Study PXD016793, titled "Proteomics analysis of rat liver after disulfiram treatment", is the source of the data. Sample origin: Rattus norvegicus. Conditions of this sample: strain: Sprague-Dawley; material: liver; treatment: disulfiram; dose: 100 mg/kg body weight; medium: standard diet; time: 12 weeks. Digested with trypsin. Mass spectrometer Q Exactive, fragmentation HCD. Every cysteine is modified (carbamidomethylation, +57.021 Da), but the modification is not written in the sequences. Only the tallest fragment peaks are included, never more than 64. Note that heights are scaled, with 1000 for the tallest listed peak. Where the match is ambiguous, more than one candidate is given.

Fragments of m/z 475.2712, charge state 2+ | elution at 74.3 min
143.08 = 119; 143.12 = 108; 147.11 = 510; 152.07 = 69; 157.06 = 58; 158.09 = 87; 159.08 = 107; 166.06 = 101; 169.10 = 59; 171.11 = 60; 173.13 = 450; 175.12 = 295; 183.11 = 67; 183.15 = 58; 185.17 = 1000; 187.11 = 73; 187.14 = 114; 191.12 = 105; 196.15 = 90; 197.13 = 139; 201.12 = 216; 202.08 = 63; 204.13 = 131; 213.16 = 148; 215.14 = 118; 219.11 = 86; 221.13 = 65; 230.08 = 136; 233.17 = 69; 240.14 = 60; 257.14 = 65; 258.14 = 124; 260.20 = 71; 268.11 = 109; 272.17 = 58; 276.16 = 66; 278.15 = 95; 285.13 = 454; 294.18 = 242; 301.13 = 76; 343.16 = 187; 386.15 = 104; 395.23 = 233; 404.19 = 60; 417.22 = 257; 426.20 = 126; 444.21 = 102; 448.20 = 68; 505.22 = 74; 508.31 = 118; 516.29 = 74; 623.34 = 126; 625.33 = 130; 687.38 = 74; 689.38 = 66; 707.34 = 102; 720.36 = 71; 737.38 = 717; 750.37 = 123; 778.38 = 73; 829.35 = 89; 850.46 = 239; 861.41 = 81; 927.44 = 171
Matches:
1) VINDITFK, high, 99%
Molecular formula: C44H72N10O13 | Theoretical neutral mass: 948.5280 Da | Error: -0.2 ppm | Bonds covered: 7 of 7 | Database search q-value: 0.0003 | Taxon: Rattus norvegicus | Neutral mass: 948.528 Da
Peak labels:
147.11	y(1)+
185.17	a(2)+
213.16	b(2)+
294.18	y(2)+
343.16	IND internal
395.23	y(3)+
417.22	y(7)-NH3++
444.21	NDIT internal
508.31	y(4)+
623.34	y(5)+
720.36	y(6)-NH3+
737.38	y(6)+
850.46	y(7)+